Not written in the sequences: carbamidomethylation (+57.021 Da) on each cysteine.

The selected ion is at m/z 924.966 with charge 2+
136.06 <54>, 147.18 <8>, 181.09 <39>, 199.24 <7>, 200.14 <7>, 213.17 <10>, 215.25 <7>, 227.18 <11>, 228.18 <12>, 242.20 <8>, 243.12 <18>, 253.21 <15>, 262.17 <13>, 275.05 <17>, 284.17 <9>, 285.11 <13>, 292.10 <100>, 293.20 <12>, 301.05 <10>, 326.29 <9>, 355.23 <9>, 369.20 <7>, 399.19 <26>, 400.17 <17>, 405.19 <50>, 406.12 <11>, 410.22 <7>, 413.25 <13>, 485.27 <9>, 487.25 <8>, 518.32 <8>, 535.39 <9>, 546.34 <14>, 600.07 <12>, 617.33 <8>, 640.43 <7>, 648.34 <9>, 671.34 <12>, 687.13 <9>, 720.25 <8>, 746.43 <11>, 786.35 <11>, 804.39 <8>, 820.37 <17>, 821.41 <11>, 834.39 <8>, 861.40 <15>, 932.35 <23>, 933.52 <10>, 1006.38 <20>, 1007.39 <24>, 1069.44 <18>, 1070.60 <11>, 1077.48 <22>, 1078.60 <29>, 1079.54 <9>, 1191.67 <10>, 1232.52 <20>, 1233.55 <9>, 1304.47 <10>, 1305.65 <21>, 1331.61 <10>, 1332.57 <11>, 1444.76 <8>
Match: YQLLVYHADSLFHDK (confident)
PTMs: none
Chemical formula: C87H125N21O24
Matched intensity: 41%
Backbone bonds with an ion: 12 of 14
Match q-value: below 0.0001
Fragment ions: y1 +K = 147.18 | y2 +D = 262.17 | y3 +H = 399.19 | y4 +F = 546.34 | y6 +SL = 746.43 | y7 +D = 861.40 | y8 +A = 932.35 | y9 +H = 1069.44 | y9 2+ = 535.39 | y10 +Y = 1232.52 | y11 +V = 1331.61 | y12 +L = 1444.76 | b2 +YQ = 292.10 | b3 +L = 405.19 | b4 +L = 518.32 | b5 +V = 617.33 | b2-NH3 = 275.05 | b3 iso1 = 406.12 | y8 iso1 = 933.52 | y9 iso1 = 1070.60 | y10 iso1 = 1233.55

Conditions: Sample: Homo sapiens. Sample conditions: run type: fraction series; strain: HCCLM3; material: cultured cells; health: hepatocellular carcinoma; medium: DMEM with 10% fetal bovine serum; extract: whole-cell lysate tryptic peptides, high-pH reversed-phase fractionated; fraction: 6. Digested with trypsin. Recorded with HCD fragmentation (instrument: Q Exactive HF). Expect fragment mass errors of up to 0.5 m/z.